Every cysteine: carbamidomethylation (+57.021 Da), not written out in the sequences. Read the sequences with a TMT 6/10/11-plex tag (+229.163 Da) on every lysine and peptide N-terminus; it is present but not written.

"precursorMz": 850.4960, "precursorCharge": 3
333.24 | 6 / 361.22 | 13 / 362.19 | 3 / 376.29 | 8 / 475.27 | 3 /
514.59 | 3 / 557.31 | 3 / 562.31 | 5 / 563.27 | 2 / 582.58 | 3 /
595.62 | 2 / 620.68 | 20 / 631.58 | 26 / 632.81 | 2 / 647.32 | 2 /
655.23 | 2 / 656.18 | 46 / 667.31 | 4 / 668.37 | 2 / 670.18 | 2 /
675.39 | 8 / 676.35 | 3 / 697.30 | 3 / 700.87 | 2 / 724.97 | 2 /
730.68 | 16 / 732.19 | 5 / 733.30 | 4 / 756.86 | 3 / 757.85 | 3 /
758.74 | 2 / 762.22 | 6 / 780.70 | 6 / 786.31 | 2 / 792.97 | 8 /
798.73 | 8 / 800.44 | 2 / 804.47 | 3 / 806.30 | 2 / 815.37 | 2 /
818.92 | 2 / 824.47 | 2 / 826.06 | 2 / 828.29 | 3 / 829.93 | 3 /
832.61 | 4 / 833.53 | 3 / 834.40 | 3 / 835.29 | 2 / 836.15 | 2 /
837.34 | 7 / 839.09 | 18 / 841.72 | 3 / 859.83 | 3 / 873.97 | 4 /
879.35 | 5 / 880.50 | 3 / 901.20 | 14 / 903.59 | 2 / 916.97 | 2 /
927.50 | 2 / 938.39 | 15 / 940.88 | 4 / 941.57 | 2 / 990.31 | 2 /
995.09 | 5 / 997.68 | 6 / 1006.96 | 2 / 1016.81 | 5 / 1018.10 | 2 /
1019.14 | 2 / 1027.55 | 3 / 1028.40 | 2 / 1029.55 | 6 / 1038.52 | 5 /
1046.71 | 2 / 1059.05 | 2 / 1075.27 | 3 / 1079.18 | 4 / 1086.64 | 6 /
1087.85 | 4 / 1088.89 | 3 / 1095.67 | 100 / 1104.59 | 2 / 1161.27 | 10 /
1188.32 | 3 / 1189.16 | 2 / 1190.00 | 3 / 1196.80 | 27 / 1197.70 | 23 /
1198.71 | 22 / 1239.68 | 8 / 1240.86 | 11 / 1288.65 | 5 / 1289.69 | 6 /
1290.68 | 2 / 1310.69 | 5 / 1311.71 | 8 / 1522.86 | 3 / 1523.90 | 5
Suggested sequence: unassigned

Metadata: Organism of origin: Homo sapiens. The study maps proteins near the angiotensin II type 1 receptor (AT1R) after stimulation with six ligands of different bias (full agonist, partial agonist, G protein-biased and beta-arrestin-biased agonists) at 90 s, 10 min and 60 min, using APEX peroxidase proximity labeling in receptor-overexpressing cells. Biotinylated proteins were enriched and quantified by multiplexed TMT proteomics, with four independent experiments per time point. The proteins underwent trypsin digestion. Frag. method: CID. Expect fragment mass errors of up to 0.5 m/z.